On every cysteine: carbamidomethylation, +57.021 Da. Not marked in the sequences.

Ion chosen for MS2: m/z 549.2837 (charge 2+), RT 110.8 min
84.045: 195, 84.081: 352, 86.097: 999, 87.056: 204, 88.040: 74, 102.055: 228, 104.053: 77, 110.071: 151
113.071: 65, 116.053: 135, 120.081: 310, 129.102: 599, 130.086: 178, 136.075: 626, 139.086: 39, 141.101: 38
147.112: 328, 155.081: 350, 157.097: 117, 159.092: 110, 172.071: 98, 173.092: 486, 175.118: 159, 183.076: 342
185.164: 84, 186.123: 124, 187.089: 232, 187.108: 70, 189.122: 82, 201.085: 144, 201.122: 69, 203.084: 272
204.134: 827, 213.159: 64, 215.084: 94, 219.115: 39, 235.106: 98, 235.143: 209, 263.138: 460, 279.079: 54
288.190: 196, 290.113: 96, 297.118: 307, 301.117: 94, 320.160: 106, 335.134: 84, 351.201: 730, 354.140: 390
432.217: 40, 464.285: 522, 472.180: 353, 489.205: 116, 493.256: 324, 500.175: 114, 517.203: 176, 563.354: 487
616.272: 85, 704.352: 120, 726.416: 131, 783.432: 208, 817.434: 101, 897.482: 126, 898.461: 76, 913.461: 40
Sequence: EANGYVLFGK, 99%
Mods: none
Theoretical neutral mass: 1096.5553 Da
Precursor error: -2.2 ppm
From protein: RNA-binding region-containing protein 3 (RNPC3, Q96LT9)
Residues the ladder does not order: E1-A2
Assigned peaks:
84.045: 195 Imm-E-H2O, 84.081: 352 Imm-K-NH3, 86.097: 999 Imm-L/I, 87.056: 204 Imm-N, 88.040: 74 n/a, 102.055: 228 a1, 104.053: 77 n/a, 110.071: 151 n/a
113.071: 65 n/a, 116.053: 135 n/a, 120.081: 310 Imm-F, 129.102: 599 y1-H2O, 130.086: 178 y1-NH3, 136.075: 626 Imm-Y, 139.086: 39 n/a, 141.101: 38 n/a
147.112: 328 y1, 155.081: 350 n/a, 157.097: 117 n/a, 159.092: 110 n/a, 172.071: 98 internal-NG, 173.092: 486 a2, 175.118: 159 n/a, 183.076: 342 b2-H2O
185.164: 84 internal-VL-CO, 186.123: 124 y2-H2O, 187.089: 232 n/a, 187.108: 70 y2-NH3, 189.122: 82 n/a, 201.085: 144 b2, 201.122: 69 n/a, 203.084: 272 n/a
204.134: 827 y2, 213.159: 64 internal-VL, 215.084: 94 n/a, 219.115: 39 n/a, 235.106: 98 n/a, 235.143: 209 internal-YV-CO, 263.138: 460 internal-YV, 279.079: 54 n/a
288.190: 196 n/a, 290.113: 96 n/a, 297.118: 307 b3-H2O, 301.117: 94 n/a, 320.160: 106 internal-GYV, 335.134: 84 internal-NGY, 351.201: 730 y3, 354.140: 390 b4-H2O
432.217: 40 n/a, 464.285: 522 y4, 472.180: 353 n/a, 489.205: 116 n/a, 493.256: 324 n/a, 500.175: 114 n/a, 517.203: 176 b5-H2O, 563.354: 487 y5
616.272: 85 b6-H2O, 704.352: 120 n/a, 726.416: 131 y6, 783.432: 208 y7, 817.434: 101 n/a, 897.482: 126 y8, 898.461: 76 n/a, 913.461: 40 n/a

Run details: The material is from Homo sapiens. Experimental condition: strain: K562; treatment: none (nuclear proteome); extract: nuclear extract, FASP digest; method: label-free, SAX fractionation; fraction: SAX pH 8. The protein sample was treated with trypsin for digestion. Precursors were fragmented using HCD.